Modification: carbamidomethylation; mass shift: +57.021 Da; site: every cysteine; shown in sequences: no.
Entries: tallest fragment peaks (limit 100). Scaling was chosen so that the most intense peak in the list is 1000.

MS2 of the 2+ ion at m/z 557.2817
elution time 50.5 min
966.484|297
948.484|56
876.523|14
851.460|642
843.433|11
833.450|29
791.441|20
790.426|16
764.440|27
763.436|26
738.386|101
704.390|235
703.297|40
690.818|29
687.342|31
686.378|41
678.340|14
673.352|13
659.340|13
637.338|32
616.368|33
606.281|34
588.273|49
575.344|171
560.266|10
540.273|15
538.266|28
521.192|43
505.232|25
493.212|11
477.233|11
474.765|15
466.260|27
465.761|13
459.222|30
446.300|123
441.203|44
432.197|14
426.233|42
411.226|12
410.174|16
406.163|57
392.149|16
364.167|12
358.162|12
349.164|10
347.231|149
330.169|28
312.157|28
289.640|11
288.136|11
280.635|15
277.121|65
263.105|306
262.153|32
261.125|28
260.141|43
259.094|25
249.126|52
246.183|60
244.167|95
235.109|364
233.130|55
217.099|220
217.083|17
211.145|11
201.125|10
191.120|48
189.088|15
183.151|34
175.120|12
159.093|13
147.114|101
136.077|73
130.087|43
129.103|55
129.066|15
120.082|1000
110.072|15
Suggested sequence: FDFEQ(deam)VTVK 99%
PTMs: deamidation on Q5; Molecular formula: C52H76N10O17; Calculated monoisotopic mass: 1112.5390 Da; Precursor error: +8.8 ppm; Share of listed intensity explained: 72%; Backbone bonds with an ion: 8 of 8; Species: Homo sapiens; Order not fixed by the main ion series: none
Peak identities: 120.082: imm. F, 129.103: y1-H2O, 130.087: y1-NH3, 147.114: y1, 201.125: int VT, 235.109: a2, 246.183: y2, 249.126: int FE-CO, 259.094: int EQ(deam), 263.105: b2, 277.121: int FE, 312.157: int Q(deam)VT-H2O, 330.169: int Q(deam)VT, 347.231: y3, 358.162: int EQ(deam)V, 392.149: int DFE, 406.163: int FEQ(deam), 410.174: b3, 426.233: y7²⁺, 446.300: y4, 505.232: int FEQ(deam)V, 521.192: int DFEQ(deam), 575.344: y5, 686.378: y6-H2O, 704.390: y6, 833.450: y7-H2O, 851.460: y7, 966.484: y8
Apparently also in the isolation window: LPGGHQTVLFSATLPK [z=3] - 211.145: b2, 244.167: y2, 616.368: y6, 763.436: y7, 790.426: b8, 876.523: y8

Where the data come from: Organism(s): Homo sapiens. The enzyme used for digestion was trypsin. Fragmentation was carried out by HCD.